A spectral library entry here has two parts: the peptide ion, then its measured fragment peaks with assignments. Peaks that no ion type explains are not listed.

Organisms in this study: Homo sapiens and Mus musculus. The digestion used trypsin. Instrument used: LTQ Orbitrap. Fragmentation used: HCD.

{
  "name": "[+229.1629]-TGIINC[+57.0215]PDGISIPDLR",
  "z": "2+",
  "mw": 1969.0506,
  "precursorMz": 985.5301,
  "mz_array": [112.087, 133.043, 143.118, 158.092, 171.112, 173.128, 175.119, 185.092, 201.123, 213.086, 228.134, 229.118, 230.170, 240.134, 258.144, 270.108, 271.176, 275.080, 288.202, 303.223, 326.170, 331.218, 360.243, 383.192, 386.203, 388.239, 430.138, 470.224, 473.328, 483.255, 500.282, 501.323, 586.411, 613.366, 614.406, 700.397, 700.453, 728.449, 860.484, 870.501, 888.478, 1082.579, 1083.579, 1100.558, 1101.560, 1157.578, 1356.651],
  "intensity_array": [2, 2, 2, 7, 2, 2, 30, 3, 3, 14, 2, 2, 51, 2, 4, 7, 11, 3, 100, 6, 5, 10, 3, 3, 3, 28, 2, 2, 25, 12, 8, 30, 4, 2, 13, 2, 2, 13, 8, 26, 7, 5, 6, 6, 7, 4, 2],
  "assignment": ["imm. R-NH3", "imm. C(cam)", "GI-CO internal", "y1-NH3", "GI internal", "IS-CO internal", "y1", "PD-CO internal", "IS internal", "PD internal", "IN internal", "DL internal", "intact tag", "GIS-H2O internal", "GIS internal", "PDG internal", "y2-NH3", "NC[+57.0215] internal", "y2", "a1", "IPD internal", "b1", "a2", "PDGI internal", "y3-NH3", "b2", "C[+57.0215]PDG internal", "PDGIS internal", "a3", "y4-NH3", "y4", "b3", "a4", "y5", "b4", "y6", "a5", "b5", "a6", "y8", "b6", "y10", "y10 13C", "b8", "b8 13C", "b9", "y12"]
}
Confidence in the match: very high, 99%

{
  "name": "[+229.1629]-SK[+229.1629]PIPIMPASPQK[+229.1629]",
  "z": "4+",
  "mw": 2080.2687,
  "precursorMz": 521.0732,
  "mz_array": [141.102, 157.097, 159.076, 167.081, 169.097, 183.149, 185.092, 198.123, 211.144, 226.118, 230.170, 238.118, 244.157, 256.129, 292.684, 300.137, 301.197, 335.708, 337.733, 344.713, 376.276, 386.260, 442.802, 486.323, 487.307, 491.328, 504.334, 547.870, 548.372, 601.387, 613.390, 646.465, 670.408, 674.460, 688.418, 741.447, 759.455, 838.494, 856.509, 856.601, 884.596, 1066.736, 1067.739, 1094.732, 1225.771],
  "intensity_array": [9, 4, 2, 2, 18, 8, 3, 2, 6, 5, 30, 4, 3, 12, 5, 3, 31, 3, 14, 3, 60, 5, 100, 2, 15, 16, 35, 66, 89, 45, 20, 2, 3, 6, 12, 2, 4, 2, 5, 5, 11, 2, 3, 4, 2],
  "assignment": ["PA-CO internal", "SP-CO internal", "AS internal", "SP-H2O internal", "PA internal", "PI-CO internal", "SP internal", "PQ-CO internal", "PI internal", "PQ internal", "intact tag", "PAS-H2O internal", "y2-NH3 2+", "PAS internal", "y3-NH3 2+", "MPA internal", "y3 2+", "y4-H2O 2+", "b2 2+", "y4 2+", "y1", "b3 2+", "b4 2+", "y2-H2O", "y2-NH3", "b5 2+", "y2", "b6 2+", "b6 2+ 13C", "y3", "b7 2+", "a2", "y4-H2O", "b2", "y4", "y5-H2O", "y5", "y6-H2O", "y6", "a4", "b4", "a6", "a6 13C", "b6", "b7"]
}
Confidence in the match: very high, 99%

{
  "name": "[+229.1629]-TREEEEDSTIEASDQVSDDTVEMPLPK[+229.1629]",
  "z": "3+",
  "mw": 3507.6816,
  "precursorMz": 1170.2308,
  "mz_array": [183.112, 183.149, 201.123, 203.065, 211.144, 229.118, 230.170, 243.133, 244.092, 314.098, 318.093, 331.124, 331.218, 332.108, 342.184, 376.275, 402.161, 419.139, 473.328, 487.318, 502.247, 559.760, 586.411, 599.334, 603.276, 644.794, 653.800, 683.464, 701.336, 710.342, 717.406, 728.376, 745.403, 765.857, 774.862, 810.381, 814.504, 844.891, 846.449, 853.898, 857.418, 874.444, 902.406, 911.411, 925.535, 943.545, 966.434, 975.439, 975.941, 1003.486, 1042.614, 1101.489, 1118.513, 1183.513, 1184.016, 1188.526, 1205.545, 1278.597, 1288.582, 1306.591, 1391.679, 1419.679, 1520.719, 1548.718, 1591.755, 1619.750, 1620.759, 1821.812],
  "intensity_array": [1, 4, 1, 3, 2, 2, 17, 2, 3, 2, 2, 3, 1, 1, 1, 11, 1, 2, 100, 2, 2, 15, 5, 1, 4, 7, 11, 26, 2, 5, 1, 1, 3, 1, 15, 5, 8, 1, 1, 2, 2, 3, 4, 14, 2, 5, 2, 4, 6, 4, 1, 2, 14, 1, 3, 1, 2, 3, 4, 5, 5, 2, 3, 5, 1, 1, 2, 3],
  "assignment": ["TV-H2O internal", "PL-CO internal", "TV internal", "DS internal", "PL internal", "VE internal", "intact tag", "IE internal", "DQ internal", "EDS-H2O internal", "SDD internal", "SDQ internal", "b1", "EDS internal", "MPL internal", "y1", "ASDQ internal", "SDDT internal", "y2", "b2", "b6 2+", "b7 2+", "y3", "b3-NH3", "b8 2+", "b9-H2O 2+", "b9 2+", "y4", "b10-H2O 2+", "b10 2+", "a4", "b4-NH3", "b4", "b11-H2O 2+", "b11 2+", "b12 2+", "y5", "b13-H2O 2+", "a5", "b13 2+", "b5-NH3", "b5", "b14-H2O 2+", "b14 2+", "y6-H2O", "y6", "b15-H2O 2+", "b15 2+", "b15 2+ 13C", "b6", "y7", "b7-NH3", "b7", "b19 2+", "b19 2+ 13C", "b8-NH3", "b8", "a9", "b9-H2O", "b9", "a10", "b10", "a11", "b11", "a12", "b12", "b12 13C", "b14"]
}
Confidence in the match: very high, 99%

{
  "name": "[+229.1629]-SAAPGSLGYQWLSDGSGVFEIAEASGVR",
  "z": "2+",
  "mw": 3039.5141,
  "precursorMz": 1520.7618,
  "mz_array": [120.080, 136.075, 155.081, 158.092, 175.118, 221.091, 224.102, 230.169, 242.113, 244.128, 274.186, 277.117, 289.207, 292.128, 314.181, 315.165, 317.202, 331.208, 349.150, 355.197, 360.244, 370.229, 388.239, 390.202, 401.213, 412.218, 418.240, 431.281, 441.265, 459.276, 462.233, 472.250, 489.276, 556.329, 575.281, 613.350, 618.319, 672.387, 682.372, 689.356, 700.381, 785.471, 795.452, 802.439, 813.465, 870.487, 931.482, 1005.554, 1033.550, 1078.549, 1133.614, 1161.609, 1177.617, 1234.640, 1235.643, 1319.692, 1321.671, 1347.684, 1348.687, 1360.682, 1361.677, 1378.691, 1460.769, 1476.697, 1493.719, 1580.751, 1581.753, 1693.834, 1879.914, 1880.914, 1990.958],
  "intensity_array": [2, 5, 4, 4, 19, 3, 6, 38, 10, 3, 3, 5, 13, 4, 4, 3, 41, 6, 5, 3, 34, 7, 97, 3, 5, 3, 8, 37, 3, 100, 2, 3, 34, 4, 5, 15, 10, 16, 7, 17, 34, 9, 4, 23, 16, 16, 7, 9, 13, 10, 4, 19, 3, 6, 7, 4, 4, 5, 5, 5, 6, 65, 3, 3, 6, 14, 16, 9, 4, 8, 3],
  "assignment": ["imm. F", "imm. Y", "PG internal", "y1-NH3", "y1", "GY internal", "PGS-H2O internal", "intact tag", "PGS internal", "SGV internal", "y2", "FE internal", "a1", "YQ internal", "y3-NH3", "GSLG internal", "b1", "y3", "GYQ internal", "PGSL internal", "a2", "b2-H2O", "b2", "FEI internal", "y4-NH3", "PGSLG internal", "y4", "a3", "b3-H2O", "b3", "LGYQ internal", "y5-NH3", "y5", "b4", "PGSLGY internal", "b5", "y6", "a6", "b6-H2O", "y7", "b6", "a7", "b7-H2O", "y8", "b7", "b8", "y9", "a9", "b9", "y10", "a10", "b10", "y11", "y12", "y12 13C", "a11", "y13", "b11", "b11 13C", "y14-H2O", "y14-NH3", "y14", "b12", "y15-NH3", "y15", "y16", "y16 13C", "y17", "y18", "y18 13C", "y19-NH3"]
}
Confidence in the match: very high, 99%

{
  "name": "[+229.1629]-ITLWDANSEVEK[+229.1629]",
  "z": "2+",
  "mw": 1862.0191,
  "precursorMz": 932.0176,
  "mz_array": [159.091, 187.143, 197.128, 215.138, 229.118, 230.169, 273.118, 302.113, 315.259, 343.254, 376.275, 416.307, 426.290, 444.301, 487.307, 505.317, 529.390, 539.374, 557.384, 604.385, 715.467, 733.429, 743.464, 820.459, 858.490, 916.492, 929.526, 934.501, 1005.539, 1015.572, 1043.569, 1112.590, 1120.564, 1130.603, 1231.648, 1241.630, 1259.641, 1306.643, 1419.731, 1520.772],
  "intensity_array": [5, 2, 2, 2, 2, 100, 2, 3, 21, 24, 30, 4, 5, 28, 2, 14, 8, 4, 18, 9, 3, 4, 7, 7, 30, 2, 6, 4, 13, 2, 4, 2, 8, 3, 2, 3, 6, 6, 2, 3],
  "assignment": ["imm. W", "TL-CO internal", "TL-H2O internal", "TL internal", "EV internal", "intact tag", "ANS internal", "WD internal", "a1", "b1", "y1", "a2", "b2-H2O", "b2", "y2-H2O", "y2", "a3", "b3-H2O", "b3", "y3", "a4", "y4", "b4", "y5", "b5", "y6-H2O", "b6", "y6", "y7", "a7", "b7", "b8-H2O", "y8", "b8", "a9", "b9-H2O", "b9", "y9", "y10", "y11"]
}
Confidence in the match: very high, 99%